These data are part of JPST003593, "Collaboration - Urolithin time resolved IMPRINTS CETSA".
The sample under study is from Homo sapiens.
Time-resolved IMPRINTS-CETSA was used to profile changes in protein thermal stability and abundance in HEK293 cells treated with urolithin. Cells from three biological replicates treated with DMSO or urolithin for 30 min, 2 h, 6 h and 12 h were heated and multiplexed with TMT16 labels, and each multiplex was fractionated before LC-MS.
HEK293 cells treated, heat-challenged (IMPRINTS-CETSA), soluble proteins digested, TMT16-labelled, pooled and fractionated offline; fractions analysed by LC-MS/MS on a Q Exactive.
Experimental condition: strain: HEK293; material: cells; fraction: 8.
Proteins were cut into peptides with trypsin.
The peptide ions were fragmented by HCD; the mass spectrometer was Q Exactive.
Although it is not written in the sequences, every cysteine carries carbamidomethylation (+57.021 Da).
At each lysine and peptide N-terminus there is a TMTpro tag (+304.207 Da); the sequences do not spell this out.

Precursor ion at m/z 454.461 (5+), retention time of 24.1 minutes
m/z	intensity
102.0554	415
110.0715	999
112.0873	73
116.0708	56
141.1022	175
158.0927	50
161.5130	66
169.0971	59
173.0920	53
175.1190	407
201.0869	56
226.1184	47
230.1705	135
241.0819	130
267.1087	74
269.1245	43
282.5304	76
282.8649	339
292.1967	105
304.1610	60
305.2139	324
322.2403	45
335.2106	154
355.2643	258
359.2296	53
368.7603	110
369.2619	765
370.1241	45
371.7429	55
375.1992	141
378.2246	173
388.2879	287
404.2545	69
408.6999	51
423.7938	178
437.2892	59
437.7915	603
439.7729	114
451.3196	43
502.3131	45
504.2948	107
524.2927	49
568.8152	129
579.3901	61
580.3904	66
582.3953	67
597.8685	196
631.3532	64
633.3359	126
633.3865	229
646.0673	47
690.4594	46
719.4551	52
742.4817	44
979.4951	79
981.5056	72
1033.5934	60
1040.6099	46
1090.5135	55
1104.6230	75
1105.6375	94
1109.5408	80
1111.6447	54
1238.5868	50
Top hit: KHEEEEAKAER
Assignment confidence: secure
Calculated monoisotopic mass: 2267.2691 Da
Intensity explained: 60%
Bonds covered: 10 of 10
Protein match: Proteasome subunit alpha type-4 (PSMA4, P25789)
Protein positions: 239-249
Taxon: Homo sapiens
Order not shown by the fragments: none
Matched peaks:
m/z 110.0715: H immonium
m/z 369.2619: b1++
m/z 437.7915: b2++
m/z 102.0554: E immonium
m/z 175.1190: y1
m/z 305.2139: whole tag
m/z 633.3865: internal EAK
m/z 378.2246: b4+++
m/z 335.2106: b3+++
m/z 375.1992: y3
m/z 568.8152: y7++
m/z 633.3359: y8++
m/z 439.7729: y5++
m/z 504.2948: y6++
m/z 292.1967: b2+++
m/z 267.1087: internal HE
m/z 112.0873: R-NH3 immonium
m/z 404.2545: y4++
m/z 631.3532: b5++
m/z 304.1610: y2
m/z 201.0869: internal EA
m/z 173.0920: internal EA-CO
m/z 158.0927: y1-NH3
m/z 502.3131: b3++